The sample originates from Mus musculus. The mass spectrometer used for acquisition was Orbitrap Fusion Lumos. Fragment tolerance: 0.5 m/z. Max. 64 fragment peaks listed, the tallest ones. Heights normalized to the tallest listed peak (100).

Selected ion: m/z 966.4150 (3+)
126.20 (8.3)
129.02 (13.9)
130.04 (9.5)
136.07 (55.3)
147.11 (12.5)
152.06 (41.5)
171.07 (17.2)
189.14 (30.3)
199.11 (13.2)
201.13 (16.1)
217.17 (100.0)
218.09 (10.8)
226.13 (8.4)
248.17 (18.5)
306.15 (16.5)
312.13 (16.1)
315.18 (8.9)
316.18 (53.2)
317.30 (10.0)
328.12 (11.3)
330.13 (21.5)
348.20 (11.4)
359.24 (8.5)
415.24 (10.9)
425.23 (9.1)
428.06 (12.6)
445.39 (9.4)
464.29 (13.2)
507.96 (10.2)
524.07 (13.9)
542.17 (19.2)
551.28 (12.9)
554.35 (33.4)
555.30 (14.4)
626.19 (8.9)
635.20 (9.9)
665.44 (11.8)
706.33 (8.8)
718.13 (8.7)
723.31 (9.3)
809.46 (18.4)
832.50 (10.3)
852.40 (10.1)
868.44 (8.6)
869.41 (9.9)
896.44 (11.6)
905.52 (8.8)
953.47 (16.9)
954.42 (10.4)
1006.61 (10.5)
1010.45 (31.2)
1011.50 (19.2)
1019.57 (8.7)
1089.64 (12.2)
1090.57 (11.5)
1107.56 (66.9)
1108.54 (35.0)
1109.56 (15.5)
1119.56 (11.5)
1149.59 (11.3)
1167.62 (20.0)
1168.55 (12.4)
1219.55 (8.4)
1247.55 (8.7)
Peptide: SEVVEDEGPRS(+79.97)PVAEEPGGSGSNSSETK (99%)
Mods: phosphorylation on S11
Theoretical neutral mass: 2896.2247 Da
Intensity explained: 53%
Protein match: SH3 domain-binding protein 5-like (Sh3bp5l, Q99LH9)
Location: 20-47
Taxon: Mus musculus
Precursor neutral mass: 2896.223 Da
Ions assigned:
147.11 y1
248.17 y2
464.29 y4
551.28 y5
665.44 y6
809.46 y8
896.44 y9
953.47 y10
1010.45 y11
1107.56 y12
554.35 y12^2
217.17 b2
316.18 b3
415.24 b4
359.24 y3-18
1219.55 y13-17
1006.61 y21-98^2
199.11 b2-18
1167.62 b11-98
1247.55 b11-18
718.13 b14-98^2
189.14 a2
954.42 y10 isotope
1011.50 y11 isotope
1108.54 y12 isotope
1168.55 b11-98 isotope